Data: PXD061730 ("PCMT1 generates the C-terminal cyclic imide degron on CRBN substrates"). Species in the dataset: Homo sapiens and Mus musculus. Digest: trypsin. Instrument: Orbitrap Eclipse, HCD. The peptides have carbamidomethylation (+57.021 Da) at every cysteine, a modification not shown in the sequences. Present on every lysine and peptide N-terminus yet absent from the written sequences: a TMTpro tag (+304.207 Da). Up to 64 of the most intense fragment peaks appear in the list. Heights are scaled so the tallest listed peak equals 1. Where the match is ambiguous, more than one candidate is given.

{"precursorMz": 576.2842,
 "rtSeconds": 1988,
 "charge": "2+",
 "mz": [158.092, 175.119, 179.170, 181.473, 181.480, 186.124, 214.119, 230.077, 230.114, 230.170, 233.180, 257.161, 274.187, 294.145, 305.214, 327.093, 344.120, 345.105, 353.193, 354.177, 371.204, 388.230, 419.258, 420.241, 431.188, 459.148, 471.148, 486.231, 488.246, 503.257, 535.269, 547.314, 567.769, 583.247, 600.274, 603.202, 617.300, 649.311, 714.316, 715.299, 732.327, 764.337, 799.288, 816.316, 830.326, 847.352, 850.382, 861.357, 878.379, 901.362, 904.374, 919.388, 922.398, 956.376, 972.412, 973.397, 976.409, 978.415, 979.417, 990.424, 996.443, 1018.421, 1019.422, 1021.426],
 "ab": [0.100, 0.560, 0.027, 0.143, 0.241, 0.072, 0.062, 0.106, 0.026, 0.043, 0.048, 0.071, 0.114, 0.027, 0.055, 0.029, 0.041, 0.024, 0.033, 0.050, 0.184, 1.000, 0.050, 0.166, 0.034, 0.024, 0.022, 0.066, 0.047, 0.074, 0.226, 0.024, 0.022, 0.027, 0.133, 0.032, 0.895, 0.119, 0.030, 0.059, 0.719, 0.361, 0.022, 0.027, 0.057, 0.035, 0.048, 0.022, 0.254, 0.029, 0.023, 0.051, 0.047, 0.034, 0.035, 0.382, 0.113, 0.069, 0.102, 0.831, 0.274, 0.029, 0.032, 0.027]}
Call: DDNDNVR
Estimated confidence: 99%
Modifications: only the fixed ones; Formula: C39[13C]7H75N13[15N]2O19; Calculated monoisotopic mass: 1150.5539 Da; Precursor mass error: -0.1 ppm; Explained intensity: 64%; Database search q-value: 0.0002; Protein match: OTU domain-containing protein 7B (Otud7b, B2RUR8); Location: 404-410; Neutral mass: 1150.554 Da; Order not shown by the fragments: none
Assigned peaks:
388.230 → y3
617.300 → y5
732.327 → y6
175.119 → y1
764.337 → b4
878.379 → b5
535.269 → b2
371.204 → y3-NH3
420.241 → b1
600.274 → y5-NH3
649.311 → b3
274.187 → y2
230.077 → internal DN
158.092 → y1-NH3
503.257 → y4
186.124 → internal NV-CO
257.161 → y2-NH3
486.231 → y4-NH3
214.119 → internal NV
715.299 → y6-NH3
305.214 → whole tag
850.382 → a5
344.120 → internal NDN
714.316 → y6-H2O
459.148 → internal DNDN
345.105 → internal DND
861.357 → b5-NH3
567.769 → precursor-NH3^2